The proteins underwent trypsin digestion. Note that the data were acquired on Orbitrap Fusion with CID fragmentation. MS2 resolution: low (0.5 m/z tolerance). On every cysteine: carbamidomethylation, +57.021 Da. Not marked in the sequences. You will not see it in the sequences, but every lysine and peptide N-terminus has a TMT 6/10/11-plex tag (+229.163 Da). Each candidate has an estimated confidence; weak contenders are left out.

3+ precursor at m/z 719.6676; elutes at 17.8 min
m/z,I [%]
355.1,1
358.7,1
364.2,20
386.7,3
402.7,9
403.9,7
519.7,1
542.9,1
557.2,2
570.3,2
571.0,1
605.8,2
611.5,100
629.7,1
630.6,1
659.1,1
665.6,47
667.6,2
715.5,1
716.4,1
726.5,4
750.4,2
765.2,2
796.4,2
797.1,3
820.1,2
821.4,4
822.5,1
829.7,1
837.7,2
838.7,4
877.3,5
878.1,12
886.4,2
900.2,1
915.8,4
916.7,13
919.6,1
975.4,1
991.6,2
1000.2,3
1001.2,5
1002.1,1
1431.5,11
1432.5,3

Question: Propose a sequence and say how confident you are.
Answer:
1) CEACAPGHFGDPSRPGGR: 99%

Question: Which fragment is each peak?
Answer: y12-H2O++ or y6-H2O (611.5) | y7 (726.5) | b5 (821.4) | b5 isotope (822.5) | b14-H2O++ (877.3) | b11 (1431.5) | b11 isotope (1432.5)

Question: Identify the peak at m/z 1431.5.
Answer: m/z 1431.5 represents b11, namely the first 11 residues (CEACAPGHFGD), charge 1+.

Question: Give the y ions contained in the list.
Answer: y7.

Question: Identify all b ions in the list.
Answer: b5 and b11.